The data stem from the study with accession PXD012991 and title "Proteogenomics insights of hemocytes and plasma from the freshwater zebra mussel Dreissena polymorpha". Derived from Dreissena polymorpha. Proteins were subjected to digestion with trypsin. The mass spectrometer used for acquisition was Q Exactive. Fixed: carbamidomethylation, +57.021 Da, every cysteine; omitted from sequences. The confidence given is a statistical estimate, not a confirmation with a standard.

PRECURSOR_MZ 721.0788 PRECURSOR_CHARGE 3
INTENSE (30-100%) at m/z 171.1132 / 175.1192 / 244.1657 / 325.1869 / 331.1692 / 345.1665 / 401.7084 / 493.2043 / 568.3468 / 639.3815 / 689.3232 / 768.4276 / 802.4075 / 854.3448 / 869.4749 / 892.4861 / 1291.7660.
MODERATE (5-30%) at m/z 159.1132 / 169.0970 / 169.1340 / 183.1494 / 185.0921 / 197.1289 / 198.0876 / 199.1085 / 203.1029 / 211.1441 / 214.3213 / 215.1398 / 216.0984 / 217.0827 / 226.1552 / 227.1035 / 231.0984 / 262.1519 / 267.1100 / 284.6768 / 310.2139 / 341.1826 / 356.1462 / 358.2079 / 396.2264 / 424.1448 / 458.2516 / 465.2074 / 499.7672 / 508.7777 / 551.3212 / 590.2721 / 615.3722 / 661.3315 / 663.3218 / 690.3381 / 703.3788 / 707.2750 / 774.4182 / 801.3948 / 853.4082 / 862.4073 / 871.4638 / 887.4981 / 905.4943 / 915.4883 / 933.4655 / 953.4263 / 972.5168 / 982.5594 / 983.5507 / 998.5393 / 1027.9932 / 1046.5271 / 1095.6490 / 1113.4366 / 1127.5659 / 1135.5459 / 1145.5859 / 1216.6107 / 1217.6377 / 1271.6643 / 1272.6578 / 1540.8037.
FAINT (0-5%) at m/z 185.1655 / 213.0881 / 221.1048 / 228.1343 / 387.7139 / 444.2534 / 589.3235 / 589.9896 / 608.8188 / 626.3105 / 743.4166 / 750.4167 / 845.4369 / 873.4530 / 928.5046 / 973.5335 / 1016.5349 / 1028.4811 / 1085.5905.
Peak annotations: no assignments
Peptide: unknown
Neutral mass: 2160.215 Da